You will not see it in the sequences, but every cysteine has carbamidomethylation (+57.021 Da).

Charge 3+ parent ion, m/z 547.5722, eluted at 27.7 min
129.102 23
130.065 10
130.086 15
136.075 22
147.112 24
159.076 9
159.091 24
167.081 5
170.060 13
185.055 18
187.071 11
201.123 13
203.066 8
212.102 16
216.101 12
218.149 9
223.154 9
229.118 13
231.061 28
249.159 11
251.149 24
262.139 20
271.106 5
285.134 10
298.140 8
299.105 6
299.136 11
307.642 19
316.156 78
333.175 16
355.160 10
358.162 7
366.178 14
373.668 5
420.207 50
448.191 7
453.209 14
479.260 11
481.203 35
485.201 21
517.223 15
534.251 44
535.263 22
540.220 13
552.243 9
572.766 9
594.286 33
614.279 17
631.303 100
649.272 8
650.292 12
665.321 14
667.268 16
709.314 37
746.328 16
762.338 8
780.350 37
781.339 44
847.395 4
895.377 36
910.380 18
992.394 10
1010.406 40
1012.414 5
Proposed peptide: N(deam)DIHLDADDPNSADK 99%
Mods: deamidation on N1
Theoretical neutral mass: 1639.6962 Da
Precursor mass error: -0.9 ppm
Share of listed intensity explained: 73%
Cleavages seen: 12 of 14
Protein match: Protein SCAF11 (SCAF11, Q99590)
Residues: 1001-1015
Neutral mass: 1639.695 Da
Interpreted peaks: [(129.102, "y1-18"), (130.086, "y1-17"), (147.112, "y1"), (159.076, "internal SA"), (187.071, "internal DA"), (201.123, "internal DI-28"), (203.066, "a2"), (212.102, "internal PN"), (223.154, "internal IH-28"), (229.118, "internal DI"), (231.061, "b2"), (251.149, "internal IH"), (262.139, "y2"), (299.136, "internal PNS"), (307.642, "y6-17^2+"), (316.156, "y6^2+"), (333.175, "y3"), (355.160, "b6^2+"), (366.178, "internal DIH"), (373.668, "y7^2+"), (420.207, "y4"), (448.191, "b8^2+"), (453.209, "a4"), (479.260, "internal DIHL"), (481.203, "b4"), (485.201, "internal PNSAD"), (517.223, "y5-17"), (534.251, "y5"), (594.286, "b5"), (614.279, "y6-17"), (631.303, "y6"), (709.314, "b6"), (746.328, "y7"), (762.338, "b7-18"), (780.350, "b7"), (895.377, "b8"), (992.394, "b9-18"), (1010.406, "b9")]

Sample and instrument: The material is from Homo sapiens. Sample details: strain: K562; treatment: none (nuclear proteome); extract: nuclear extract, FASP digest; method: label-free, SAX fractionation; fraction: SAX pH 3. Protein cleavage by trypsin. Fragmentation by HCD.